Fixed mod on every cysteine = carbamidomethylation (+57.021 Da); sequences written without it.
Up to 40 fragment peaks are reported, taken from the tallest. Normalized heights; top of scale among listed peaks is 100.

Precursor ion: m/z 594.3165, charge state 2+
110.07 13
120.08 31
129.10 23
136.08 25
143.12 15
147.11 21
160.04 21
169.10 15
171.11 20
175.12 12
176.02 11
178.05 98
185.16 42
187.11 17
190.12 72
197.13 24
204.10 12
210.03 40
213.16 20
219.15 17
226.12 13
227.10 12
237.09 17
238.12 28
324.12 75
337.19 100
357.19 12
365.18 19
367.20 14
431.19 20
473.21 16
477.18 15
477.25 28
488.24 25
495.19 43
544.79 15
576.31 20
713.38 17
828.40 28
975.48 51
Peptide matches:
1) VLFDHVGCLK (prob. 0.99)
Mods: only the fixed ones; Molecular formula: C54H86N14O14S; Error: +1.3 ppm; Bond coverage: 7 of 9; From protein: DNA topoisomerase 2-alpha (Top2a, Q01320); Residues: 1000-1009; Peptide ends: one end was not made by the enzyme
Assignments: [(147.11, "y1"), (477.25, "y4"), (576.31, "y5"), (713.38, "y6"), (357.19, "y6++"), (828.40, "y7"), (975.48, "y8"), (488.24, "y8++"), (544.79, "y9++"), (213.16, "b2"), (129.10, "y1-H2O"), (185.16, "a2"), (110.07, "H immonium"), (120.08, "F immonium")]

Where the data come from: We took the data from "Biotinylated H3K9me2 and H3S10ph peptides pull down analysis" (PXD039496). Organism: Mus musculus. Mouse spermatogonial stem cells were differentiated in vitro for 48 h by co-culture with testicular somatic cells, and lysates were used for pull-down with biotinylated histone H3 peptides. Unmodified H3, H3K9me2 and H3S10ph peptide baits (three replicates each) were compared to identify modification-specific binding proteins. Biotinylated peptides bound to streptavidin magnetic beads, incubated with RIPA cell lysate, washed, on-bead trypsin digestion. Recorded for this sample: strain: EGFP-SSC cell line; material: spermatogonial stem cell lysate; treatment: H3K9me2 peptide bait; time: 48 h differentiation co-culture; extract: biotin-streptavidin peptide pull-down, on-bead digest. Digestion of the proteins employed trypsin. Instrument: Orbitrap Fusion Lumos. The peak lists were processed by MaxQuant, which moves fragments of known charge to their 1+ m/z.